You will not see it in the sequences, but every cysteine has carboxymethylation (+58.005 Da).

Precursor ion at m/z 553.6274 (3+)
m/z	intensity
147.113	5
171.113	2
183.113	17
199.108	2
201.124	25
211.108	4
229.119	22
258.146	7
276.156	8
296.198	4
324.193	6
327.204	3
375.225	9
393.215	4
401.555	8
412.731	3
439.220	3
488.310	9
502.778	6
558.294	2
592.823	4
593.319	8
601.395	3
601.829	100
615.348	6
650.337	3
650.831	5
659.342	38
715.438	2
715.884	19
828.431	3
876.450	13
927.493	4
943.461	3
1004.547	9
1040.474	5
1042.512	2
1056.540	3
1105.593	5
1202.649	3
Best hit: EVIDPTKCNLLVEK, probability 99%
Modifications: only the fixed ones
Monoisotopic mass: 1657.8597 Da
Matched intensity: 85%
Backbone bonds with an ion: 12 of 13
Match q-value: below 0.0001
Measured neutral mass: 1657.860 Da
Order taken from the database: E1-V2
Peak assignments:
147.113	5	y1
171.113	2	int. PT-CO
183.113	17	n/a
199.108	2	int. PT
201.124	25	a2
211.108	4	b2-H2O
229.119	22	b2
258.146	7	y2-H2O
276.156	8	y2
296.198	4	n/a
324.193	6	b3-H2O
327.204	3	int. PTK
375.225	9	y3
393.215	4	n/a
401.555	8	n/a
412.731	3	n/a
439.220	3	b4-H2O
488.310	9	y4
502.778	6	y8++
558.294	2	n/a
592.823	4	y10-H2O++
593.319	8	y10-NH3++
601.395	3	y5
601.829	100	y10++
615.348	6	n/a
650.337	3	y11-H2O++
650.831	5	y11-NH3++
659.342	38	y11++
715.438	2	y6
715.884	19	y12++
828.431	3	n/a
876.450	13	y7
927.493	4	n/a
943.461	3	n/a
1004.547	9	y8
1040.474	5	b9-H2O
1042.512	2	n/a
1056.540	3	n/a
1105.593	5	y9
1202.649	3	y10

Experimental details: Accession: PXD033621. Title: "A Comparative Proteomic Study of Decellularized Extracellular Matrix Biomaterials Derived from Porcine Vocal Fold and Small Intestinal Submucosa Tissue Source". In terms of species, the sample is from Sus scrofa. The sample: material: vocal fold; treatment: native (not decellularized). Enzyme used for proteolysis: trypsin. MS instrument: Orbitrap Fusion.